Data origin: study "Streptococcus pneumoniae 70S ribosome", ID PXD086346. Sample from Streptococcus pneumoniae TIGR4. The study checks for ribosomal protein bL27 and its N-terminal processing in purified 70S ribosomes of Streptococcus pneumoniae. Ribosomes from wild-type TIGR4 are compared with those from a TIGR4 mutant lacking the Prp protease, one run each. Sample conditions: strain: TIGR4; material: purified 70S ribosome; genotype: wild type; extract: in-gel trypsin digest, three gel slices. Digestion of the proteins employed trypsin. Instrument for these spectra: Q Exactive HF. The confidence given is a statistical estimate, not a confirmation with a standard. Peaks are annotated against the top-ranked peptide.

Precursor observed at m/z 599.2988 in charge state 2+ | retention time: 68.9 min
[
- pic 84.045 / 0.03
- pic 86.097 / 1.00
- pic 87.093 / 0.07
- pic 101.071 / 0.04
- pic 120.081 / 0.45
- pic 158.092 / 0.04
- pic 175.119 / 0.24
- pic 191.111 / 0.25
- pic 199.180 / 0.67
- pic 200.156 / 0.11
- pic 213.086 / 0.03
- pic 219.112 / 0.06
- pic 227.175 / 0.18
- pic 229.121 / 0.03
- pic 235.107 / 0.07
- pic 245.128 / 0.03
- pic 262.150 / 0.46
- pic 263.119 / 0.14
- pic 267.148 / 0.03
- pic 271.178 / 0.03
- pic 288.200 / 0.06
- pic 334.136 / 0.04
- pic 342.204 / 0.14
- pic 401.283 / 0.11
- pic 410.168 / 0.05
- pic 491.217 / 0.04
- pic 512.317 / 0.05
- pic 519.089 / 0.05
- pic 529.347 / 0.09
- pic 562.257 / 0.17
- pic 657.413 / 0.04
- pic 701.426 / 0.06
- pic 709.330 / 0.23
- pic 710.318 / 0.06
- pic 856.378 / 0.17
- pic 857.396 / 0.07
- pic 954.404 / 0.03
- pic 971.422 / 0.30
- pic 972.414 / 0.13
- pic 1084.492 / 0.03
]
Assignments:
- 175.119: y1
- 262.150: y2
- 491.217: y4
- 562.257: y5
- 709.330: y6
- 856.378: y7
- 971.422: y8
- 1084.492: y9
- 227.175: b2
- 342.204: b3
- 158.092: y1-17
- 245.128: y2-17
- 954.404: y8-17
- 199.180: a2
- 219.112: int(FA)
- 410.168: int(DFF)
- 86.097: imm(L/I)
- 120.081: imm(F)
Plausible peptides:
* IIDFFANDSR	0.99
Modified residues: none; Molecular formula: C54H80N14O17; Mass error: +0.4 ppm; Intensity explained: 73%; Bond coverage: 8 of 9; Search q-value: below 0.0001; Protein match: Capsular polysaccharide biosynthesis protein Cps4G (cps4G, A0A0H2UNE9); Protein positions: 196-205; Species: Streptococcus pneumoniae; Order not shown by the fragments: N7-D8